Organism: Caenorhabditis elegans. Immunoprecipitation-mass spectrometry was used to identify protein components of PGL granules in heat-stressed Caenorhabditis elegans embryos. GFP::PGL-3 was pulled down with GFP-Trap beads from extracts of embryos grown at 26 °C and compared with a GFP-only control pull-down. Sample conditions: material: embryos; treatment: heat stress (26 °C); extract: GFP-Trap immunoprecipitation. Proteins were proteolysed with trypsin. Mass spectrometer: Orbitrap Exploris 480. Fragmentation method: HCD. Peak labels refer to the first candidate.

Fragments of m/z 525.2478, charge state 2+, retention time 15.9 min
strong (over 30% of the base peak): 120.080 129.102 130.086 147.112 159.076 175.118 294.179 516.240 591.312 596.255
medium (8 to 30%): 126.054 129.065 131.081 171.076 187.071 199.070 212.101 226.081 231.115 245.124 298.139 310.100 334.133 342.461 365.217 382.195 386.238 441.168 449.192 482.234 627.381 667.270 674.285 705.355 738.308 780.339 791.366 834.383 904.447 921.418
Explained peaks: 120.080 -> imm(F) | 129.102 -> y1-H2O | 130.086 -> y1-NH3 | 147.112 -> y1 | 199.070 -> b2-NH3 | 212.101 -> internal NP | 294.179 -> y2 | 298.139 -> internal PEA | 365.217 -> y3 | 441.168 -> b4-H2O | 516.240 -> parent-H2O++ | 591.312 -> y5 | 667.270 -> b6-H2O | 705.355 -> y6 | 738.308 -> b7-H2O | 834.383 -> y7 | 921.418 -> y8
Sequences that fit:
#1 QSENPEAFK, probability 99%
Mods: none
Molecular formula: C45H68N12O17
Calculated monoisotopic mass: 1048.4825 Da
Precursor mass error: -1.4 ppm
Share of listed intensity explained: 58%
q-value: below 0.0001
Protein: fumarate reductase (NADH) (CELE_F48E8.3, Q09567)
Residues: 156-164
Taxon: Caenorhabditis elegans
Observed mass: 1048.481 Da
Residues the ladder does not order: P5-E6